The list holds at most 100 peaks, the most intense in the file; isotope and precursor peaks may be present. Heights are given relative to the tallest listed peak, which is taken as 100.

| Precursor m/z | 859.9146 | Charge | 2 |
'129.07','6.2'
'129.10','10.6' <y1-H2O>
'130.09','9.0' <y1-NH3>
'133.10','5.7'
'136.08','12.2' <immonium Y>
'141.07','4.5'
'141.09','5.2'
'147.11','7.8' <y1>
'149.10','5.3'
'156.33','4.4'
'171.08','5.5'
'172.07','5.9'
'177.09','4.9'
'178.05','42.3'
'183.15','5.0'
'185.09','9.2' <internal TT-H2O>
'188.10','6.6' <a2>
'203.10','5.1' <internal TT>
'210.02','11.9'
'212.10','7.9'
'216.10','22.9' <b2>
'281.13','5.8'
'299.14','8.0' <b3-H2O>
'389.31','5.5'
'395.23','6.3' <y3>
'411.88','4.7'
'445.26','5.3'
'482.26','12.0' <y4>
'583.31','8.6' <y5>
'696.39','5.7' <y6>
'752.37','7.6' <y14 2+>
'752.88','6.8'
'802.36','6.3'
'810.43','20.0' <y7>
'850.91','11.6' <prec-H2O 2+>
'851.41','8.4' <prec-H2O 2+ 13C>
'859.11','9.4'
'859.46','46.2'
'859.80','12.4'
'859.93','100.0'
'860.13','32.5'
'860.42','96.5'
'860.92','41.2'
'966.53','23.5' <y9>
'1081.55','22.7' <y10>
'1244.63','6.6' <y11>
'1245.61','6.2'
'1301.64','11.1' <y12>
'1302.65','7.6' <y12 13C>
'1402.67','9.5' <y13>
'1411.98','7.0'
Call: NTTTGYDGVNITSFTK
Assignment confidence: 99%
Alternatives: -
PTMs: none
Chemical formula: C74H115N19O28
Monoisotopic mass: 1717.8159 Da
Error: -0.7 ppm
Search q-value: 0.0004
Source protein: Cortexillin-1 (ctxA, Q54HG2)
Position in protein: 136-151
Measured neutral mass: 1717.815 Da
Residues the ladder does not order: N1-T2, G8-V9, F14-T15

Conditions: The sample was prepared from Dictyostelium discoideum. The sample: strain: AX3; genotype: wild type; treatment: immunoprecipitation with anti-O-Ser-fucose antibody; extract: anti-FOS immunoprecipitate. Protease used: trypsin. The instrument was Q Exactive Plus, and the fragmentation method was HCD.